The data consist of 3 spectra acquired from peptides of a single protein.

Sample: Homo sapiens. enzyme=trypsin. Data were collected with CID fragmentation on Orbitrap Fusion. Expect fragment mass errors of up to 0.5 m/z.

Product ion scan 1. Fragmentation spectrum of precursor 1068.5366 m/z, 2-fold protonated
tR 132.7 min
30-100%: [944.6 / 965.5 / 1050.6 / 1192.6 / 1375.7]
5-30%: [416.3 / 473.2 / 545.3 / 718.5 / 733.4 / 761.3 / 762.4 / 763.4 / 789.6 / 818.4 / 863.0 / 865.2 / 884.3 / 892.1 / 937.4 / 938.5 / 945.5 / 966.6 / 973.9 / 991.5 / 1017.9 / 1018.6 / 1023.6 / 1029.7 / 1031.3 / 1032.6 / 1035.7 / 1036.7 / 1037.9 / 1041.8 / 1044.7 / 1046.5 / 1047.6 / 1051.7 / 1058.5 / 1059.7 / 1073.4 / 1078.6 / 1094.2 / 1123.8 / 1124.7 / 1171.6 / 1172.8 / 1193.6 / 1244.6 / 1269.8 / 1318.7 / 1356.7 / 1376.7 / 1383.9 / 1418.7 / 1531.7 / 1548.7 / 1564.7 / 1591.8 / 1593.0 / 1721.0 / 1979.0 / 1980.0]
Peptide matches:
- [TMT6plex]-GEESEGFLNPELLETSR, probability 0.99
Ions assigned:
y6+ 718.5
y8+ 944.6
y8++ 473.2
y9+ 1058.5
y10+ 1171.6
y11+ 1318.7
y12+ 1375.7
y14+ 1591.8
y15+ 1721.0
b2+ 416.3
b3+ 545.3
b5+ 761.3
b6+ 818.4
b7+ 965.5
b8+ 1078.6
b9+ 1192.6
b11+ 1418.7
b12+ 1531.7
a5+ 733.4
a7+ 937.4
a8+ 1050.6
precursor-H2O++ 1059.7
b5+ 13C 762.4
y8+ 13C 945.5
b7+ 13C 966.6
b9+ 13C 1193.6
y12+ 13C 1376.7

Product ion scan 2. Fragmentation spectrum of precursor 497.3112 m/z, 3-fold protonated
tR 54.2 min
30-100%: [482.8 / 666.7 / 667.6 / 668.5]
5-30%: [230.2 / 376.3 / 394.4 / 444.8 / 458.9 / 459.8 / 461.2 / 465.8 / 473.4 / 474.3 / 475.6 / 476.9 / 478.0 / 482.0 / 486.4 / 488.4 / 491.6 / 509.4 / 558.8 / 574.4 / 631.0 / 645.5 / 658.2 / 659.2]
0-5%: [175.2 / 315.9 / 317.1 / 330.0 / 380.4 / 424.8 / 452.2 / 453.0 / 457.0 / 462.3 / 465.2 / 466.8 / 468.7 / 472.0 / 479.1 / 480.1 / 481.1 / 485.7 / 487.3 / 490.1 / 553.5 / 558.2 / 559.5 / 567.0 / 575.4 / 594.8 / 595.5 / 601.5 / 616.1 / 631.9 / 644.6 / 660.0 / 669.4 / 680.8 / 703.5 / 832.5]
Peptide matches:
- [TMT6plex]-AK[TMT6plex]EETPK[TMT6plex], probability 0.99
Ions assigned:
y1+ 376.3
y2+ 473.4
y3+ 574.4
y4+ 703.5
y5+ 832.5
y6++ 595.5
b2+ 658.2
b3++ 394.4
b4++ 458.9
b5++ 509.4
precursor-H2O+++ 491.6
y2+ 13C 474.3
y3+ 13C 575.4

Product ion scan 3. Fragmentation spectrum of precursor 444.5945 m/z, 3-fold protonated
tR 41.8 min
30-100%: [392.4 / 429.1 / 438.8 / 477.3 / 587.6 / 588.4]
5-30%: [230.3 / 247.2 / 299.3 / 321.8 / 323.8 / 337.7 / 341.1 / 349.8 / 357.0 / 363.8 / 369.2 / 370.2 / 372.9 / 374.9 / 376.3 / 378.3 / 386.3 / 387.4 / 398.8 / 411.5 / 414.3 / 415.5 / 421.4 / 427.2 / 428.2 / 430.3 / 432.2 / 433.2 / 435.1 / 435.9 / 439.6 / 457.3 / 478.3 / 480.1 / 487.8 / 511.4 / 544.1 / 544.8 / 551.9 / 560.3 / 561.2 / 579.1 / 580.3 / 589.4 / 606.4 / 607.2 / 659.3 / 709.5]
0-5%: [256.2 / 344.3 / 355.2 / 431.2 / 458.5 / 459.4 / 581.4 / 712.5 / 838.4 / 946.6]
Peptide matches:
- [TMT6plex]-RPNEETK[TMT6plex], probability 0.98
Ions assigned:
y1+ 376.3
y2+ 477.3
y3+ 606.4
y6+ 946.6
b1+ 386.3
b3++ 299.3
b4++ 363.8
b5++ 428.2
b3-NH3+ 580.3
b5-NH3+ 838.4
precursor-H2O+++ 438.8
y2+ 13C 478.3
b3-NH3+ 13C 581.4
y3+ 13C 607.2

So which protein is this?
E3 ubiquitin-protein ligase RBBP6 (RBBP6, Q7Z6E9).